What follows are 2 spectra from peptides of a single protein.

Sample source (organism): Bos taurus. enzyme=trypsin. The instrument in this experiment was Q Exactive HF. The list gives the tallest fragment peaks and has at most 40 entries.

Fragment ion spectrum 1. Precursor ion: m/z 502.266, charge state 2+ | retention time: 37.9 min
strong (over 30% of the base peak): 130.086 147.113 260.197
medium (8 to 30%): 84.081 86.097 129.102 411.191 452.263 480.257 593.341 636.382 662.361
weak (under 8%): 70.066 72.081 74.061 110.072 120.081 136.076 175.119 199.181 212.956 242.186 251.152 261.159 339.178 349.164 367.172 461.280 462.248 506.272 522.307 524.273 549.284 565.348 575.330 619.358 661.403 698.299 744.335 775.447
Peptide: AGTHILC(+47.98)IK (confidence 90%)
Peak annotations: y1 at 147.113, y2 at 260.197, y3 at 411.191, y4 at 524.273, b4 at 367.172, b5 at 480.257, b6 at 593.341, b7 at 744.335, y1-18 at 129.102, y1-17 at 130.086, y2-18 at 242.186, b4-18 at 349.164, b5-18 at 462.248, b6-18 at 575.330, a4 at 339.178, a5 at 452.263, a6 at 565.348, int HI at 251.152, immonium T at 74.061, immonium K-17 at 84.081, immonium L/I at 86.097, immonium H at 110.072

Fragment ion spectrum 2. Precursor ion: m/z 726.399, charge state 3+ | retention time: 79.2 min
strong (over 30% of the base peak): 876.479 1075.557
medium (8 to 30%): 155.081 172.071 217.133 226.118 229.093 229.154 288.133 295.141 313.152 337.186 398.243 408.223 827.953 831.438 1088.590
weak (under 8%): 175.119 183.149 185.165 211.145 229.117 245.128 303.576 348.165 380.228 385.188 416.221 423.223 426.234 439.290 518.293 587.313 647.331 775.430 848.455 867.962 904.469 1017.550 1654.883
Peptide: PGASLPPLDLQALEKELTER (confidence 99%)
Peak annotations: y1 at 175.119, y4 at 518.293, y5 at 647.331, y6 at 775.430, y7 at 904.469, y8 at 1017.550, y9 at 1088.590, y14^2 at 827.953, y15^2 at 876.479, b2 at 155.081, b3 at 226.118, b4 at 313.152, b5 at 426.234, b9 at 848.455, y15-17^2 at 867.962, b4-18 at 295.141, b5-18 at 408.223, int LP-28 at 183.149, int LP at 211.145, int LD at 229.117, int PPLD at 423.223

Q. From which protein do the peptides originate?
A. Pyruvate carboxylase, mitochondrial (PC, Q29RK2).

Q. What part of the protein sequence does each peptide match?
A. AGTHILCIK (733-741), PGASLPPLDLQALEKELTER (978-997).

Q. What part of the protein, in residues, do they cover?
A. They cover 29 of 1178 residues (2%).